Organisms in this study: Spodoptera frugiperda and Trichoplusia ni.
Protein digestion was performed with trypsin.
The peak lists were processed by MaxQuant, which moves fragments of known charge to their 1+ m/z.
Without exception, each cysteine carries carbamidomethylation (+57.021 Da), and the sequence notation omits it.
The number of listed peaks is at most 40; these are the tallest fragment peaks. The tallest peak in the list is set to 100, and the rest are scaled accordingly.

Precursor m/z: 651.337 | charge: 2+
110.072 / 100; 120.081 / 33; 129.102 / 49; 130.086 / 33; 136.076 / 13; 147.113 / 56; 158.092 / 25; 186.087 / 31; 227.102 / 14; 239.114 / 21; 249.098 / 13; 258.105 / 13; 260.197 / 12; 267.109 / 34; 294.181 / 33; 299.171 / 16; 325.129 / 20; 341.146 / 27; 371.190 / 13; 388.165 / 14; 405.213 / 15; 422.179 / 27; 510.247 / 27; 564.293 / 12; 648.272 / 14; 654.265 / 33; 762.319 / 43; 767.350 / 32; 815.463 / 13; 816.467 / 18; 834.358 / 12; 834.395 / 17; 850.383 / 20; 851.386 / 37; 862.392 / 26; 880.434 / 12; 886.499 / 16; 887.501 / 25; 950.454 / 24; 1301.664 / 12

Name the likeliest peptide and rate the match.
HECNLLLQFK, confident, 99%

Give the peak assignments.
mz,ion
110.07,imm H
120.08,imm F
129.10,y1-18
130.09,y1-17
147.11,y1
239.11,a2
249.10,b2-18
267.11,b2
294.18,y2
388.17,internal CNL
405.21,y3-17
654.27,b5
767.35,b6
880.43,b7
1301.66,p

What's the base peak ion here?
That's imm H at m/z 110.072, in other words the immonium ion of histidine.

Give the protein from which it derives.
ATP-dependent RNA helicase (SFRICE_009939, A0A2H1VT91, Spodoptera frugiperda), residues 437 to 446; the same sequence is also encoded elsewhere (other genes: 2).